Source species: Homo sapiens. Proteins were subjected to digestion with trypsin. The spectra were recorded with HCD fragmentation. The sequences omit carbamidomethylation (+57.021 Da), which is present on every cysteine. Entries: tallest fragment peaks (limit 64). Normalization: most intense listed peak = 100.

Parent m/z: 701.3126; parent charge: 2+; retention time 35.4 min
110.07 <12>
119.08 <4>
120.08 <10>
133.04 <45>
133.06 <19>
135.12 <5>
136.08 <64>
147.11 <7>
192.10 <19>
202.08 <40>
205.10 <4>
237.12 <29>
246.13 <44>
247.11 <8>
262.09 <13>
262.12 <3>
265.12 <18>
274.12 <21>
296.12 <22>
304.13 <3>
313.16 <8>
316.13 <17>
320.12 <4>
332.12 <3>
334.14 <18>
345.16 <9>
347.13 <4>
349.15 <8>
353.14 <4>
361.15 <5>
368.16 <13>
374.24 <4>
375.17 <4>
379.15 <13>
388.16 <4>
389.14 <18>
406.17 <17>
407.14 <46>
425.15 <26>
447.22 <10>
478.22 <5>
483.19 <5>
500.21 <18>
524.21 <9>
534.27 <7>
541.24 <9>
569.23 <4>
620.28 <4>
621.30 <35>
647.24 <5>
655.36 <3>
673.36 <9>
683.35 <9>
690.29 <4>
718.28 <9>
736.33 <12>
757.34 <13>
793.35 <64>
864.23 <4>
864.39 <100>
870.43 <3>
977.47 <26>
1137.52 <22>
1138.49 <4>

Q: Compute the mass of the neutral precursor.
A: Applying (m/z − 1.00728) × 2 yields 1400.611 Da.

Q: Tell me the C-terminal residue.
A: K (lysine).

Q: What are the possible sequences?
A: YTCIAGN[Deamidated]SCNIK (0.99)

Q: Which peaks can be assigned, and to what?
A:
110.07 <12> ?
119.08 <4> ?
120.08 <10> ?
133.04 <45> Imm-C(cam)
133.06 <19> ?
135.12 <5> ?
136.08 <64> Imm-Y
147.11 <7> y1
192.10 <19> ?
202.08 <40> ?
205.10 <4> ?
237.12 <29> a2
246.13 <44> internal-CI-CO
247.11 <8> b2-H2O
262.09 <13> internal-TC
262.12 <3> ?
265.12 <18> b2
274.12 <21> internal-CI
296.12 <22> ?
304.13 <3> ?
313.16 <8> ?
316.13 <17> ?
320.12 <4> ?
332.12 <3> ?
334.14 <18> ?
345.16 <9> internal-CIA
347.13 <4> ?
349.15 <8> ?
353.14 <4> ?
361.15 <5> ?
368.16 <13> ?
374.24 <4> y3
375.17 <4> internal-TCI
379.15 <13> ?
388.16 <4> internal-CNI
389.14 <18> ?
406.17 <17> ?
407.14 <46> b3-H2O
425.15 <26> b3
447.22 <10> ?
478.22 <5> ?
483.19 <5> ?
500.21 <18> ?
524.21 <9> ?
534.27 <7> y4
541.24 <9> ?
569.23 <4> ?
620.28 <4> ?
621.30 <35> y5
647.24 <5> ?
655.36 <3> ?
673.36 <9> ?
683.35 <9> ?
690.29 <4> ?
718.28 <9> ?
736.33 <12> y6
757.34 <13> ?
793.35 <64> y7
864.23 <4> ?
864.39 <100> y8
870.43 <3> ?
977.47 <26> y9
1137.52 <22> y10
1138.49 <4> ?

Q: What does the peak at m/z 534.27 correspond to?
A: The annotation at m/z 534.27 is y4, which stands for the last 4 residues (CNIK), charge 1+.

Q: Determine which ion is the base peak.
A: m/z 864.39, ion y8, the last 8 residues (AGNSCNIK), charge 1+.